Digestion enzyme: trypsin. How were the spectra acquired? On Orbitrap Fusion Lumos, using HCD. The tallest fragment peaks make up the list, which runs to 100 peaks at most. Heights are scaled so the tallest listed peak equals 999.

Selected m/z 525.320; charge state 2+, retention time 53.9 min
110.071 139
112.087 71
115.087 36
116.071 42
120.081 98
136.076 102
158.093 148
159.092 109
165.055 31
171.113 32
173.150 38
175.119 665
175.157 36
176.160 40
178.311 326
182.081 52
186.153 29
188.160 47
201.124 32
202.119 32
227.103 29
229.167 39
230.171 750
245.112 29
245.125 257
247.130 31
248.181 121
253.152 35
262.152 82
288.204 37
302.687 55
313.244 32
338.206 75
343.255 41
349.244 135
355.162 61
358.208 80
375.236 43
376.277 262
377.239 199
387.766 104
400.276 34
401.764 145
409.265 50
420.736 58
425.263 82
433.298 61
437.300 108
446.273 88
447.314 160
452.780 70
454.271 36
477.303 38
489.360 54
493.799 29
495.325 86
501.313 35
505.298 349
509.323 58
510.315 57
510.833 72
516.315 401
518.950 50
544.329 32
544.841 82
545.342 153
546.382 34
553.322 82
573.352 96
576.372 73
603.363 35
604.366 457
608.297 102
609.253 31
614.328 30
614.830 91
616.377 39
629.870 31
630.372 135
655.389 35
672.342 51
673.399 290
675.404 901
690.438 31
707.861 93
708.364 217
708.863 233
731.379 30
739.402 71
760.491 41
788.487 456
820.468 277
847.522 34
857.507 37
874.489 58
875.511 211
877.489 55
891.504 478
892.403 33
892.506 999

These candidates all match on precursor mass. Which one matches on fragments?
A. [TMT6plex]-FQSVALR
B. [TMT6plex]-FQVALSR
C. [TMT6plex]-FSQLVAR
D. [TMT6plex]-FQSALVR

Answer B: [TMT6plex]-FQVALSR.

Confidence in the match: very likely
Runners-up: [TMT6plex]-FQVAISR, long shot
Assigned peaks under the best match: imm R-NH3 = 112.087; imm F = 120.081; y1-NH3 = 158.093; int VA = 171.113; y1 = 175.119; int LS = 201.124; intact tag = 230.171; y2-NH3 = 245.125; y2 = 262.152; a1 = 349.244; y3-NH3 = 358.208; y3 = 375.236; b1 = 377.239; y4 = 446.273; a2 = 477.303; b2 = 505.298; precursor-H2O^2+ = 516.315; y5 = 545.342; a3 = 576.372; b3 = 604.366; y6-H2O = 655.389; y6 = 673.399; b4 = 675.404; a5 = 760.491; b5 = 788.487; b6-H2O = 857.507